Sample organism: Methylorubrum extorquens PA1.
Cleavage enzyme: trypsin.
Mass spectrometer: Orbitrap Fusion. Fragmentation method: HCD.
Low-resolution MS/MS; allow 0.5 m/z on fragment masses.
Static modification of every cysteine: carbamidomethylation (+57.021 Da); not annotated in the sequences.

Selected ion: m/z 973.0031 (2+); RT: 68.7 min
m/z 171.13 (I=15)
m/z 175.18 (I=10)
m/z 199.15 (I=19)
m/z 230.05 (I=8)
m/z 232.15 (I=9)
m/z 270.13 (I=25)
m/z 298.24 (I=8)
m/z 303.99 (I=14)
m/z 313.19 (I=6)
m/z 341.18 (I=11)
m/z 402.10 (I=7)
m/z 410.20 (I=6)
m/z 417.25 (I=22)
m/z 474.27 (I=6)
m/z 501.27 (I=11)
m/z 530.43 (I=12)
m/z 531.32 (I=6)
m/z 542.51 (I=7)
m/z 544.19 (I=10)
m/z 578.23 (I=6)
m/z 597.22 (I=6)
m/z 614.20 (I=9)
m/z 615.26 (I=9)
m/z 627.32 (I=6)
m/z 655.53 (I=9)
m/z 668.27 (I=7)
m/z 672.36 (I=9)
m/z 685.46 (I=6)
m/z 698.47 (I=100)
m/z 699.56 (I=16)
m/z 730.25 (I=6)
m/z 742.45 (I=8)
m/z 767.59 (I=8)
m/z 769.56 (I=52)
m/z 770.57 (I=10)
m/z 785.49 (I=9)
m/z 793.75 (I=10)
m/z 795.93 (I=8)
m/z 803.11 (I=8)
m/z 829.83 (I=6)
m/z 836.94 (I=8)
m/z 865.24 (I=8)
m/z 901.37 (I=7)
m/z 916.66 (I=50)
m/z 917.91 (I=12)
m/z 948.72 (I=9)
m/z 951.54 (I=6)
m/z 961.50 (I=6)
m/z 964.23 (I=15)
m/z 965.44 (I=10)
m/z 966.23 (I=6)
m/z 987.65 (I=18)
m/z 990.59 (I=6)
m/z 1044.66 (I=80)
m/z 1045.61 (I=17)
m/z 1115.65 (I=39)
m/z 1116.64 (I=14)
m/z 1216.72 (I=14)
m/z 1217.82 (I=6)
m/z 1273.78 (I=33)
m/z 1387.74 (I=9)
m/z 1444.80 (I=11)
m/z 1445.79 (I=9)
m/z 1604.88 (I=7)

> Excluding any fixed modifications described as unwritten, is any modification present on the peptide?
No modification to report.

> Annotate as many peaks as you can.
y1 = 175.18, y3 = 417.25, y4 = 530.43, y6 = 698.47, y7 = 769.56, y8 = 916.66, y9 = 987.65, y10 = 1044.66, y11 = 1115.65, y12 = 1216.72, y13 = 1273.78, y14 = 1387.74, y15 = 1444.80, y16 = 1604.88, y16(2+) = 803.11, b2 = 199.15, b3 = 270.13, b4 = 341.18, b5 = 501.27, b7 = 672.36, b10 = 901.37, y14-18(2+) = 685.46, a2 = 171.13, a4 = 313.19, parent-18(2+) = 964.23, y4 13C = 531.32, y6 13C = 699.56, y7 13C = 770.57, y10 13C = 1045.61, y11 13C = 1116.64, y12 13C = 1217.82, y15 13C = 1445.79

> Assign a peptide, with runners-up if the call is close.
- VVAACGNGTAGAFAPALLER	99%